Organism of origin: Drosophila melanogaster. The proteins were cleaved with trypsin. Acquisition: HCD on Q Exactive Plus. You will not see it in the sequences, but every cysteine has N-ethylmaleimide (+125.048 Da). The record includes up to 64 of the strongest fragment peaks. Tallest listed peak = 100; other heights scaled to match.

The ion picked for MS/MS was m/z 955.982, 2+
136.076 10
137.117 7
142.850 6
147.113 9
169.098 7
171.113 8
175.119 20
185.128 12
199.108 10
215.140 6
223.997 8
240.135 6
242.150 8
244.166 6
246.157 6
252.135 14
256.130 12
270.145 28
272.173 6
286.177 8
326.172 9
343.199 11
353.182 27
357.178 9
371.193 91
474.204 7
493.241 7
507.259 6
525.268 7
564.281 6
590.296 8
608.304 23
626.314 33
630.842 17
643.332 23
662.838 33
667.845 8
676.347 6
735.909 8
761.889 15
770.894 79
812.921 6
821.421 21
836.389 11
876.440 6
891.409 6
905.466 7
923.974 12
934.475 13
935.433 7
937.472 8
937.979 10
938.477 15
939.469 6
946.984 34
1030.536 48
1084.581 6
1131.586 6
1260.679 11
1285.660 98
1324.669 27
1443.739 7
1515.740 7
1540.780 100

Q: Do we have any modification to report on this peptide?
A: The answer is no.

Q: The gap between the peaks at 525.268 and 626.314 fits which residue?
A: The spacing of 101.046 matches threonine (T), whose residue mass is 101.048.

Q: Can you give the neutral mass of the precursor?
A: The value is 1909.949 Da, the product of (m/z − 1.00728) and 2.

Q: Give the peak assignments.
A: y1 +R = 175.119 | y2 +A = 246.157 | y6 = 676.347 | y10 = 1030.536 | y11 +T = 1131.586 | y13 +PG = 1285.660 | y13^2+ = 643.332 | y15 +GT = 1443.739 | y16 +P = 1540.780 | y16^2+ = 770.894 | y17^2+ +T = 821.421 | y19^2+ +PA = 905.466 | b2 +TP = 199.108 | b3 +A = 270.145 | b4 +T = 371.193 | b6 +PG = 525.268 | b7 +T = 626.314 | y16-H2O^2+ = 761.889 | b3-H2O = 252.135 | b4-H2O = 353.182 | b6-H2O = 507.259 | b7-H2O = 608.304 | a2 = 171.113 | a3 = 242.150 | a4 = 343.199 | prec-H2O^2+ = 946.984 | internal PA = 169.098 | internal LA = 185.128 | internal TPG = 256.130 | internal TPGT = 357.178

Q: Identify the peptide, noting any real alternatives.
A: TPATPGTPGTPGSLAMEVAR [90%]

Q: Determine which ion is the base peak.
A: m/z 1540.780: y16, the last 16 residues (PGTPGTPGSLAMEVAR), charge 1+.